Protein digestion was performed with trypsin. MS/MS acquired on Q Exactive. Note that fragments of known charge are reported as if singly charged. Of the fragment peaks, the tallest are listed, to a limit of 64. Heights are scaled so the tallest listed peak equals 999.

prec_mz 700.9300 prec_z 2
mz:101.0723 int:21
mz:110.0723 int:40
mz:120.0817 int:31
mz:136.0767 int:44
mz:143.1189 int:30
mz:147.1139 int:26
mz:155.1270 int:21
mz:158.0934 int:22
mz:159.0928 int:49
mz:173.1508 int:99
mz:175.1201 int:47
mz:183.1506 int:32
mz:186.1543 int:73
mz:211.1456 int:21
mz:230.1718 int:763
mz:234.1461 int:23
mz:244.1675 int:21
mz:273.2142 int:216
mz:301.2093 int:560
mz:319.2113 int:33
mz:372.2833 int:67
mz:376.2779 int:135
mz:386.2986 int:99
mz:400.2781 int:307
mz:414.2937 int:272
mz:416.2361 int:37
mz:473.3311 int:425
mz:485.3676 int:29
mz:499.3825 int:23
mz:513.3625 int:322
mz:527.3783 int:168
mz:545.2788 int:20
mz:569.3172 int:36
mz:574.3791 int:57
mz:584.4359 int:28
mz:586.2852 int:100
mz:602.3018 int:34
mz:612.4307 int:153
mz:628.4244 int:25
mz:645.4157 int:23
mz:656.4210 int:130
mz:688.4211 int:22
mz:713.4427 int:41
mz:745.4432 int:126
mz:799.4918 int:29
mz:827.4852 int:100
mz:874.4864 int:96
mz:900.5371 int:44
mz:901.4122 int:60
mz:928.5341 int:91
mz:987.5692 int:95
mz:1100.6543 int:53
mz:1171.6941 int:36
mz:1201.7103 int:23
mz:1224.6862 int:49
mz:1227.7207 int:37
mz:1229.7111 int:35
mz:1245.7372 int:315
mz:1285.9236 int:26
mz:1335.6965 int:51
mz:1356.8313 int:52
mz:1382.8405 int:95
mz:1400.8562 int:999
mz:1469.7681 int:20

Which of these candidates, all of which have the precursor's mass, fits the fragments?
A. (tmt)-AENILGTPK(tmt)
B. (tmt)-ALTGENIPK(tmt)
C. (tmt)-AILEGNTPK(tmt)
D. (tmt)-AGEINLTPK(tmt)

(tmt)-AILEGNTPK(tmt), choice C.

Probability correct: 0.99
What each peak is:
parent 1400.8562
intact tag 230.1718
b1 301.2093
y2 473.3311
b2 414.2937
a1 273.2142
b3 527.3783
y1 376.2779
b4 656.4210
y5 745.4432
b6 827.4852
a2 386.2986
y6 874.4864
y7 987.5692
b7 928.5341
y3 574.3791
y8 1100.6543
a7 900.5371
b5 713.4427
a6 799.4918
a4 628.4244
a3 499.3825
y4 688.4211